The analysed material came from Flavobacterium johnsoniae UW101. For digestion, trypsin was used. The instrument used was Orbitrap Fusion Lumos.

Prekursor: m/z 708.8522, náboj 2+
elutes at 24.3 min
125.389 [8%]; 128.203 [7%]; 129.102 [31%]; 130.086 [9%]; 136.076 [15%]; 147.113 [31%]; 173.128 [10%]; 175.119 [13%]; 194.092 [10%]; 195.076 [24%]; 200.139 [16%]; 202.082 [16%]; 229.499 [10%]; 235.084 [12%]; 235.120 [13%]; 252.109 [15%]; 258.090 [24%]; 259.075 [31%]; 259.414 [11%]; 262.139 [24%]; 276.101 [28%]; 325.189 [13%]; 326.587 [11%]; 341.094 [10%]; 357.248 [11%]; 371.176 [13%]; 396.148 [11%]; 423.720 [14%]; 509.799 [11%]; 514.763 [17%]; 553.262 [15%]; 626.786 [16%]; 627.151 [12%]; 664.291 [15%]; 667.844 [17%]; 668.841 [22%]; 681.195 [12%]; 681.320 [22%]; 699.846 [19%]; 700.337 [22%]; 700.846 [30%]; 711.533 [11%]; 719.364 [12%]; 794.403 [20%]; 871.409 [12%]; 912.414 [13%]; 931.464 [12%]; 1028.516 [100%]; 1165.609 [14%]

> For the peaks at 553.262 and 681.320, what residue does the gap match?
Subtraction gives 128.058, which matches the residue mass of glutamine (Q) (128.059).

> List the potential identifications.
QM(+15.99)IPHIQYQDK
Certainty: 0.99

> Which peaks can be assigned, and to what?
129.10 is y1-H2O+, 130.09 is y1-NH3+, 136.08 is imm(Y), 147.11 is y1+, 235.12 is internal-PH, 258.09 is b2-H2O+, 259.08 is b2-NH3+, 262.14 is y2+, 276.10 is b2+, 325.19 is b3-CH4SO+, 371.18 is b3-H2O+, 423.72 is b7-H2O++, 514.76 is y8++, 553.26 is y4+, 626.79 is b10-H2O++, 664.29 is y5-NH3+, 681.32 is y5+, 699.85 is prec-H2O++, 700.34 is prec-NH3++, 794.40 is y6+, 931.46 is y7+, 1028.52 is y8+

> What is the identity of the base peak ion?
m/z 1028.516 is y8+: the last 8 residues (PHIQYQDK), charge 1+.

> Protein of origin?
Beta-lactamase domain protein (Fjoh_1187, A5FKP4), residues 195 to 205.

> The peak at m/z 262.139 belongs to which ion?
m/z 262.139 represents y2+, namely the last 2 residues (DK), charge 1+.

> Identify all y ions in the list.
y1, y2, y4, y5, y6, y7 and y8.